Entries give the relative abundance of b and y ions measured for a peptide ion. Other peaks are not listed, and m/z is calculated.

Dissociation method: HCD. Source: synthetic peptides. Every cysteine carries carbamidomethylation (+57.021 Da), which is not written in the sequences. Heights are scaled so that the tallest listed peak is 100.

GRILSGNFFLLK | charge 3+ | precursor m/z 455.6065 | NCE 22
147.113 45 y1
187.144 6 y3(2+)
214.130 6 b2
260.197 32 y2
260.678 6 y4(2+)
264.169 14 b5(2+)
292.679 3 b6(2+)
327.214 36 b3
334.213 27 y5(2+)
349.701 11 b7(2+)
373.281 65 y3
391.234 10 y6(2+)
419.745 4 y7(2+)
423.235 15 b8(2+)
440.298 58 b4
463.261 6 y8(2+)
496.769 7 b9(2+)
520.349 100 y4
527.330 33 b5
553.311 15 b10(2+)
584.352 44 b6
667.418 77 y5
698.394 71 b7
781.461 17 y6
838.482 20 y7
845.463 17 b8
925.514 14 y8
992.531 6 b9
1105.615 6 b10

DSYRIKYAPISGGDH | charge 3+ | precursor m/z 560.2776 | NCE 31
156.077 31 y1
203.066 5 b2
236.593 1 y5(2+)
261.619 1 b4(2+)
271.104 5 y2
293.135 1 y6(2+)
328.125 5 y3
341.661 100 y7(2+)
377.180 11 y8(2+)
382.208 2 b6(2+)
385.147 18 y4
458.712 1 y9(2+)
463.740 16 b7(2+)
472.179 86 y5
499.259 42 b8(2+)
522.231 8 b4
522.759 1 y10(2+)
547.785 10 b9(2+)
585.263 26 y6
604.327 7 b10(2+)
635.315 9 b5
647.843 2 b11(2+)
657.352 1 y12(2+)
682.315 61 y7
704.865 1 b13(2+)
738.883 2 y13(2+)
753.353 9 y8
762.378 9 b14(2+)
763.410 19 b6
782.399 1 y14(2+)
916.416 4 y9
926.473 7 b7
997.510 28 b8

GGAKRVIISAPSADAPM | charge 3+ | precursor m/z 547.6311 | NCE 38
150.058 10 y1
247.111 100 y2
318.148 3 y3
341.722 3 b7(2+)
441.780 2 b9(2+)
470.283 1 b5
477.298 9 b10(2+)
525.825 3 b11(2+)
569.341 9 b12(2+)
569.352 9 b6
604.859 2 b13(2+)
662.373 11 b14(2+)
682.436 5 b7
697.891 1 b15(2+)
795.520 8 b8
882.552 5 b9
953.589 27 b10

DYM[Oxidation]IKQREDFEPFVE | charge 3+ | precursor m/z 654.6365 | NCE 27
148.060 89 y1
247.129 36 y2
279.098 3 b2
426.133 18 b3
491.250 5 y4
539.217 5 b4
598.274 3 b9(2+)
671.808 7 b10(2+)
736.330 59 b11(2+)
768.888 4 y12(2+)
784.856 28 b12(2+)
795.371 4 b6
858.390 100 b13(2+)
907.925 24 b14(2+)

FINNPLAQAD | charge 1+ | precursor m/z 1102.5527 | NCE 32
134.045 10 y1
261.160 34 b2
333.140 14 y3
375.203 39 b3
404.178 13 y4
489.246 58 b4
586.298 29 b5
614.314 100 y6
699.382 15 b6
770.420 22 b7
898.478 5 b8

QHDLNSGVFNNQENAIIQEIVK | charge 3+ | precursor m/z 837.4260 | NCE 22
147.113 26 y1
246.181 25 y2
359.265 12 y3
488.308 24 y4
556.760 13 b10(2+)
578.832 6 y10(2+)
613.781 29 b11(2+)
616.366 46 y5
642.862 14 y11(2+)
677.810 61 b12(2+)
729.451 100 y6
799.353 35 b14(2+)
834.872 79 b15(2+)
842.535 77 y7
851.401 13 b8
891.414 32 b16(2+)
913.572 42 y8
947.956 12 b17(2+)
998.469 24 b9
1027.615 59 y9
1076.506 11 b19(2+)
1112.512 29 b10
1156.657 47 y10
1226.555 9 b11
1284.716 11 y11

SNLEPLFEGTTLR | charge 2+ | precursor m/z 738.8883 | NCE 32
175.119 2 y1
202.082 47 b2
288.203 1 y2
315.166 21 b3
389.251 1 y3
412.219 1 y7(2+)
444.209 4 b4
490.298 1 y4
517.287 11 y9(2+)
541.262 1 b5
547.320 10 y5
654.346 1 b6
676.362 8 y6
801.414 1 b7
823.431 15 y7
936.515 6 y8
1033.568 100 y9
1162.610 12 y10
1275.694 4 y11

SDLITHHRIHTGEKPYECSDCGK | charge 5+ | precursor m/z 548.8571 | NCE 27
147.113 49 y1
203.066 100 b2
316.150 31 b3
364.165 27 y3
691.979 52 y17(3+)
771.348 24 y19(3+)